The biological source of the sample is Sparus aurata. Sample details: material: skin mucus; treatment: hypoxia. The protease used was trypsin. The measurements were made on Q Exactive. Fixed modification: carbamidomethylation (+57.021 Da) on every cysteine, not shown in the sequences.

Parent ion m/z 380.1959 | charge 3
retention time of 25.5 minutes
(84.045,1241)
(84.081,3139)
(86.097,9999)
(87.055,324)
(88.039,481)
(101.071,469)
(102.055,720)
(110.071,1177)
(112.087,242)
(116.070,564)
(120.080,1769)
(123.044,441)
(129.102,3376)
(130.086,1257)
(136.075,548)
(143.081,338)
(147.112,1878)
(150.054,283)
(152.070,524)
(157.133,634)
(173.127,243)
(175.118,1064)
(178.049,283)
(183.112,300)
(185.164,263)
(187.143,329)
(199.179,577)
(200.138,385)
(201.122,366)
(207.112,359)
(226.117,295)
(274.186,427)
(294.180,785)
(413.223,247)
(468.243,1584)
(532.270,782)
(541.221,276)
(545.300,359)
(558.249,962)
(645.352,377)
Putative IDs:
- AKDQDLSSFK (prob. 0.99)
PTMs: none
Error: -0.6 ppm
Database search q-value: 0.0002
Taxon: Sparus aurata
Residues the ladder does not order: A1-K2, D3-D5
Ion assignments:
84.045  immonium Q-NH3
84.081  immonium K-NH3
86.097  immonium L/I
88.039  immonium D
101.071  immonium Q
120.080  immonium F
129.102  y1-H2O
130.086  y1-NH3
147.112  y1
173.127  int LS-CO
183.112  b2-NH3
200.138  b2
201.122  int LS
294.180  y2
468.243  y4
541.221  b5-NH3
558.249  b5